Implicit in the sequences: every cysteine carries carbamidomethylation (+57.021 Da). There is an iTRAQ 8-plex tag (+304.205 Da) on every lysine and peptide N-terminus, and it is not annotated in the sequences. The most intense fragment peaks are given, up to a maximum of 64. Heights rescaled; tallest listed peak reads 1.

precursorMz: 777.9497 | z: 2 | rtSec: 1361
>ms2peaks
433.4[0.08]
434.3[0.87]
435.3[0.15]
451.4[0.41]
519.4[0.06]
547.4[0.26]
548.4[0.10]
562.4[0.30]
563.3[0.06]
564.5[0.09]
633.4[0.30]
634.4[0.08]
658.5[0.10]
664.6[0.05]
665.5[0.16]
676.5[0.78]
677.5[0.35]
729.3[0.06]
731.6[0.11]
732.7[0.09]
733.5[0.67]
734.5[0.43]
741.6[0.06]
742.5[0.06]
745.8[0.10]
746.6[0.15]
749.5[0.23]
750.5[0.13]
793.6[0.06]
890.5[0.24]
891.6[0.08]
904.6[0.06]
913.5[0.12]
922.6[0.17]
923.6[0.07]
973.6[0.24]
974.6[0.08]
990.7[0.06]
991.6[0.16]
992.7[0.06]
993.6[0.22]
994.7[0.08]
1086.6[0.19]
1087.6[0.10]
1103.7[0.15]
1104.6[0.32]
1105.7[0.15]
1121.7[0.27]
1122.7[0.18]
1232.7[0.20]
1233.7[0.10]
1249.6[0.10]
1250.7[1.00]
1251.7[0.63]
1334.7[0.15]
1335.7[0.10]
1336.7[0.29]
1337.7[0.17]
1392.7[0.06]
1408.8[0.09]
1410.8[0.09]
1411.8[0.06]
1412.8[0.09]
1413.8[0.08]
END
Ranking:
  EQAEQTLK: confident, 99%
PTMs: only the fixed ones
Molecular formula: C53[13C]14H115N17[15N]2O22
Precursor error: -1.7 ppm
Cleavages seen: 7 of 7
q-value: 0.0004
Neutral mass: 1553.885 Da
Peak labels:
433.4  y1-H2O+
434.3  b1+
435.3  b1+ iso1
451.4  y1+
547.4  y2-NH3+
548.4  y2-NH3+ iso1
562.4  b2+
563.3  b2+ iso1
564.5  y2+
633.4  b3+
634.4  b3+ iso1
665.5  y3+
793.6  y4+
890.5  b5+
891.6  b5+ iso1
904.6  y5-H2O+
922.6  y5+
923.6  y5+ iso1
973.6  b6-H2O+
991.6  b6+
992.7  b6+ iso1
993.6  y6+
994.7  y6+ iso1
1086.6  b7-H2O+
1103.7  y7-H2O+
1104.6  b7+
1105.7  b7+ iso1
1121.7  y7+
1122.7  y7+ iso1

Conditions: organism=Rattus rattus. The sample: material: INS-1E insulinoma cells; strain: INS-1E. Enzyme used for proteolysis: trypsin. These are CID spectra acquired on LTQ Orbitrap Velos. Low-resolution MS/MS; allow 0.5 m/z on fragment masses.